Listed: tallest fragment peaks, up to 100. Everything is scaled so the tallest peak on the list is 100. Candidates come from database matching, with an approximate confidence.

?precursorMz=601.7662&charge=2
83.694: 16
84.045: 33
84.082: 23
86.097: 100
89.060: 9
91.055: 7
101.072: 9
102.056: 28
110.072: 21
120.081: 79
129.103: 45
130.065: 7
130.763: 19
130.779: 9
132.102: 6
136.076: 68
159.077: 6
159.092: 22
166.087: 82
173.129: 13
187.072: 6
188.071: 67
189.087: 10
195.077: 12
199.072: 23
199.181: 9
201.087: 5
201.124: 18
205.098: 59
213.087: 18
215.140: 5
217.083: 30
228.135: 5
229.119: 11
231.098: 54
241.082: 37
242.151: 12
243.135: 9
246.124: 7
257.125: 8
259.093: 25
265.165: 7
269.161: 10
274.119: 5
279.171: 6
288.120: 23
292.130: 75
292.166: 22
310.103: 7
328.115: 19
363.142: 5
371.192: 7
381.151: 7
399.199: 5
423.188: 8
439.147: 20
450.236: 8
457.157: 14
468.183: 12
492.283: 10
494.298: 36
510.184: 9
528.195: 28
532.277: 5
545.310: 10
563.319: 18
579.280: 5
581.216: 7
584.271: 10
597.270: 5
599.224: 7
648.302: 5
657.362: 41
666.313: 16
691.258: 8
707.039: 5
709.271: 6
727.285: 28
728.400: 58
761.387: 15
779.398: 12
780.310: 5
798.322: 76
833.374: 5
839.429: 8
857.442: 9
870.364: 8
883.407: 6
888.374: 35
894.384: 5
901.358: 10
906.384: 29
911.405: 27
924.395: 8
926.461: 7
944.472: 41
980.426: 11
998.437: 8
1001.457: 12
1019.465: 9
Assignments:
| m/z | ion |
|---|---|
| 205.098 | y1+ |
| 292.130 | y2+ |
| 381.151 | b3+ |
| 468.183 | b4+ |
| 599.224 | b5+ |
| 727.285 | b6+ |
| 798.322 | b7+ |
| 911.405 | b8+ |
| 998.437 | b9+ |
| 274.119 | y2-H2O+ |
| 363.142 | b3-H2O+ |
| 581.216 | b5-H2O+ |
| 709.271 | b6-H2O+ |
| 780.310 | b7-H2O+ |
| 894.384 | b8-NH3+ |
| 980.426 | b9-H2O+ |
| 883.407 | a8+ |
| 84.045 | Imm-E-H2O |
| 86.097 | Imm-L/I |
| 101.072 | Imm-Q |
| 102.056 | Imm-E |
| 110.072 | Imm-H |
| 159.092 | Imm-W |
Peptide matches: {"NEHSMQALSW": "almost certain, 99%"}
Modifications: none; Formula: C51H75N15O17S; Theoretical neutral mass: 1201.5186 Da; Precursor error: -0.6 ppm; Explained intensity: 29%; Source protein: Calcium release-activated calcium channel protein 1 (ORAI1, Q96D31); Residues: 67-76; Organism: Homo sapiens; Measured neutral mass: 1201.518 Da; Stretches of unproven order: N1-H3

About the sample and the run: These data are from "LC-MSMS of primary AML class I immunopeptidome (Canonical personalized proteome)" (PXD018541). The sample was sourced from Homo sapiens. Enzyme: none (no digestion step). Instrument = Q Exactive HF.